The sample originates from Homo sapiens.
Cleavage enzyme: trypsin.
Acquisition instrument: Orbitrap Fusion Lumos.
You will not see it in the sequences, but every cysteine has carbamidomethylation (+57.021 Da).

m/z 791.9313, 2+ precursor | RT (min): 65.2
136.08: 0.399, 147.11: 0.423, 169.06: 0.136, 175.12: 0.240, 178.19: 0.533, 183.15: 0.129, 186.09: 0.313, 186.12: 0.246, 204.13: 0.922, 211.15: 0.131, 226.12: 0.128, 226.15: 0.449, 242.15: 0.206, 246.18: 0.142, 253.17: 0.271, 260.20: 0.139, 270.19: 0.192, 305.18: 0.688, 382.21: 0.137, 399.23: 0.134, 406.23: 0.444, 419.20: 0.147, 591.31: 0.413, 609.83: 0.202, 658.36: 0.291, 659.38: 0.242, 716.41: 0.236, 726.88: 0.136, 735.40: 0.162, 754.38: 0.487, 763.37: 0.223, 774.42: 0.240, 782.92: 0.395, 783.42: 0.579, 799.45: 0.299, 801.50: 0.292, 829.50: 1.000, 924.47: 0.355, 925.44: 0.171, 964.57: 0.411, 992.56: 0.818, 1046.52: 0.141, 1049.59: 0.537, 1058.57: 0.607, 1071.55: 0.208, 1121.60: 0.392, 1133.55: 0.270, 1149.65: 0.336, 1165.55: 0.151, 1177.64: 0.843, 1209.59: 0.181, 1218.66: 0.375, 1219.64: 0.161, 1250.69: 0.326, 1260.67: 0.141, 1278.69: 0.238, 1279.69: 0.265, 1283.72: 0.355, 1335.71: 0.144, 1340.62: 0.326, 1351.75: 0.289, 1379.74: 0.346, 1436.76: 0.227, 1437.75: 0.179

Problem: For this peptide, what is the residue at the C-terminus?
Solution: The residue is lysine (K).

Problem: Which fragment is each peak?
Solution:
  147.11 y1 +K
  204.13 y2 +G
  305.18 y3 +T
  406.23 y4 +T
  591.31 y6 +GQ
  754.38 y7 +Y
  924.47 y9 +GL
  1071.55 y10 +F
  735.40 y13^2+ +REI
  270.19 b2 +LR
  399.23 b3 +E
  659.38 b5 +IF
  716.41 b6 +G
  829.50 b7 +L
  992.56 b8 +Y
  1049.59 b9 +G
  1177.64 b10 +Q
  1278.69 b11 +T
  1379.74 b12 +T
  1436.76 b13 +G
  186.12 y2-H2O
  726.88 y13-NH3^2+
  253.17 b2-NH3
  382.21 b3-NH3
  1260.67 b11-H2O
  801.50 a7
  964.57 a8
  1149.65 a10
  1250.69 a11
  782.92 prec-H2O^2+
  783.42 prec-NH3^2+
  186.09 internal GQ
  136.08 immonium Y
  1279.69 b11 13C

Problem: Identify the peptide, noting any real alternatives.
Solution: LREIFGLYGQTTGK, probability 99%

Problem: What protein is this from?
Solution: Small COPII coat GTPase SAR1A (SAR1A, Q9NR31), residues 147 to 160.

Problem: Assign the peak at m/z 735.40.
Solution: m/z 735.40 is due to y13^2+, that is, the last 13 residues (REIFGLYGQTTGK), charge 2+.

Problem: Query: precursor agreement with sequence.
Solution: Theoretical m/z = 791.9330, thus error = -2.2 ppm.